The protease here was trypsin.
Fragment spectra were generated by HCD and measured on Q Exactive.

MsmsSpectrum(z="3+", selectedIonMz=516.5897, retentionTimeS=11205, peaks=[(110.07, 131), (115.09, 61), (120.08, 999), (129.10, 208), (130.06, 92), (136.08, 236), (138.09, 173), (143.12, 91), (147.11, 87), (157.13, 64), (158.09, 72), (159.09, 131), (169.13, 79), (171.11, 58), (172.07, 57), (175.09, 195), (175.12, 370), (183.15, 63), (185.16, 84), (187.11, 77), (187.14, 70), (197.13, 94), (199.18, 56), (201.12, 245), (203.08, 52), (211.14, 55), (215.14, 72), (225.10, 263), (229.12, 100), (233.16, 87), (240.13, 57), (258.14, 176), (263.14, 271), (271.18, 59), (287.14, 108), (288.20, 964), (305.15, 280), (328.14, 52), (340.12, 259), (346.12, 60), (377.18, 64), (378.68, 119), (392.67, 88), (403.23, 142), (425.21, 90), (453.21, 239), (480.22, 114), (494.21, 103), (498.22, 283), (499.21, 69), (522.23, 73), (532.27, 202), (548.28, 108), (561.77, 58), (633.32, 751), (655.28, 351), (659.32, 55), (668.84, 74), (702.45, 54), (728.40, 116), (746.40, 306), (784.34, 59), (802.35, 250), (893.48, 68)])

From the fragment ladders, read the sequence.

With m/z 516.5897 and charge 3+, the precursor has a neutral mass of 1546.747 Da.

Take water plus a proton (19.018) as the start and read the y series from the C-terminus:
y1 175.12: +156.10 = R
y2 288.20: +113.08 = L/I
y3 403.23: +115.03 = D
y4 532.27: +129.04 = E
y5 633.32: +101.05 = T
y6 746.40: +113.08 = L/I
y7 893.48: +147.08 = F
Remaining mass between the last y ion and MH+: 654.27 = an unassigned stretch

Here is the b series, read from the N-terminus and starting from a proton (1.007):
b2 225.10: +224.09 = maybe H + S; order not shown
b3 340.12: +115.02 = D
b4 453.21: +113.09 = L/I
b? 655.28: +202.07 = maybe A + M, or D + S; order not shown
b? 802.35: +147.07 = F

Putting the steps together: [224.09]DL[202.07]FLTEDLR. This is not a full sequence. L stands for leucine or isoleucine, which have the same mass.

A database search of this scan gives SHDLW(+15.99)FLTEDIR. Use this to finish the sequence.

SH weighs 224.091, for the gap of 224.09.
W(+15.99) weighs 202.074, for the gap of 202.07.
Peptide mass: 1546.742 Da (calculated).

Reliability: 90%
Peak annotations:
* 120.08 = imm(F)
* 288.20 = y2
* 633.32 = y5
* 175.12 = y1
* 655.28 = b5
* 746.40 = y6
* 225.10 = b2
* 340.12 = b3
* 802.35 = b6
* 201.12 = internal-DL-CO
* 453.21 = b4
* 532.27 = y4
* 403.23 = y3
* 110.07 = imm(H)
* 159.09 = imm(W)
* 728.40 = y6-H2O
* 229.12 = internal-DL
* 197.13 = internal-LT-H2O
* 425.21 = a4
* 392.67 = b6-H2O++
* 158.09 = y1-NH3
* 215.14 = internal-LT
* 187.14 = internal-LT-CO
* 893.48 = y7
* 346.12 = internal-TED
* 271.18 = y2-NH3
* 784.34 = b6-H2O
* 328.14 = b5++